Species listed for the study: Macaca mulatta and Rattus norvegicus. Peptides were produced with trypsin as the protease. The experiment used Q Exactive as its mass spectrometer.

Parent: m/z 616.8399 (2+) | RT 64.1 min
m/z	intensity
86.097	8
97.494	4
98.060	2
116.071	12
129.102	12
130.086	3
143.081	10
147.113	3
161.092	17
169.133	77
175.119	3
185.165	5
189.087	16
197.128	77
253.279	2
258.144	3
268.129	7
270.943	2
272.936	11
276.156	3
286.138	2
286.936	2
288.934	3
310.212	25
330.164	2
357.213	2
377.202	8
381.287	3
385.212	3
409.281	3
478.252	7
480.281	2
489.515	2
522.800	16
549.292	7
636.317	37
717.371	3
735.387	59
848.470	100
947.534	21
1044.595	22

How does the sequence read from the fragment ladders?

Precursor (2+) at m/z 616.8399: neutral mass 1231.665 Da.

y-ion ladder, read starting at the C-terminus, from H2O plus a proton (19.018):
y1 147.113: +128.095 = K
y2 276.156: +129.043 = E
y3 377.202: +101.046 = T
y4 478.252: +101.050 = T
y5 549.292: +71.040 = A
y6 636.317: +87.025 = S
y7 735.387: +99.070 = V
y8 848.470: +113.083 = L/I
y9 947.534: +99.064 = V
y10 1044.595: +97.061 = P
Mass difference, last y ion to MH+: 188.08 = maybe G + M, or S + T; order not shown

Reading from the N-terminal end, the b series starts at a proton (1.007):
b2 189.087: +188.080 = maybe G + M, or S + T; order not shown
b3 286.138: +97.051 = P
b4 385.212: +99.074 = V

Putting the steps together: (188.080 Da)PVLVSATTEK. This is not a full sequence. L = Leu or Ile.

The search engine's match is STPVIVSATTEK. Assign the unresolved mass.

188.080 Da is ST, whose residues add up to 188.080.
The peptide's calculated mass is 1231.666 Da.

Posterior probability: 0.99
Annotated peaks: 848.470 y(8) | 197.128 PV internal | 169.133 PV-CO internal | 735.387 y(7) | 636.317 y(6) | 310.212 PVI internal | 1044.595 y(10) | 947.534 y(9) | 161.092 a(2) | 522.800 y(10)++ | 189.087 b(2) | 129.102 y(1)-H2O | 86.097 imm L/I | 377.202 y(3) | 549.292 y(5) | 478.252 y(4) | 268.129 b(3)-H2O | 409.281 PVIV internal | 147.113 y(1) | 717.371 y(7)-H2O | 385.212 b(4) | 276.156 y(2) | 258.144 a(3) | 130.086 y(1)-NH3 | 286.138 b(3) | 480.281 b(5)-H2O | 357.213 a(4)